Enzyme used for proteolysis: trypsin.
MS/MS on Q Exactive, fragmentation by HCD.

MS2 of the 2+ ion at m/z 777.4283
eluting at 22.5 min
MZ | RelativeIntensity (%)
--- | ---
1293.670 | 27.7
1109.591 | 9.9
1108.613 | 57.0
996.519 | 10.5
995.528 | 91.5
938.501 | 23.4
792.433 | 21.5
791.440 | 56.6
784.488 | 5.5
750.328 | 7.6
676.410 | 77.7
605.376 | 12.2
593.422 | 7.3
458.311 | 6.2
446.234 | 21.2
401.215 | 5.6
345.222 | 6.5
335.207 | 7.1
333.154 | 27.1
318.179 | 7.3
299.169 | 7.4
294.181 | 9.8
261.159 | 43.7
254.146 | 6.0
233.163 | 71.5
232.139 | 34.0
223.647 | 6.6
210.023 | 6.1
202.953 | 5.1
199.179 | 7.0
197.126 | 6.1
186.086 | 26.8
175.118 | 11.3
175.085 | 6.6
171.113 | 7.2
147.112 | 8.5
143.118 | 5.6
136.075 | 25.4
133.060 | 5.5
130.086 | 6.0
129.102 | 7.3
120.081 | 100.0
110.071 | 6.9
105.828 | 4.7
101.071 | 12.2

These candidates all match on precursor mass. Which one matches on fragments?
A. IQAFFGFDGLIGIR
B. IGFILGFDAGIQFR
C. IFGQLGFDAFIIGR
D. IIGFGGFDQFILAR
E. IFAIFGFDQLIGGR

The answer is C, IFGQLGFDAFIIGR.

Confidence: 0.99
Peak identities:
120.08: imm(F)
995.53: y9
676.41: y6
233.16: a2
1108.61: y10
791.44: y7
261.16: b2
232.14: y2
1293.67: y12
333.15: int FGQ
186.09: int GQ
938.50: y8
446.23: b4
605.38: y5
101.07: imm(Q)
175.12: y1
299.17: int GQL
318.18: b3
171.11: int LG
345.22: y3
458.31: y4
143.12: int LG-CO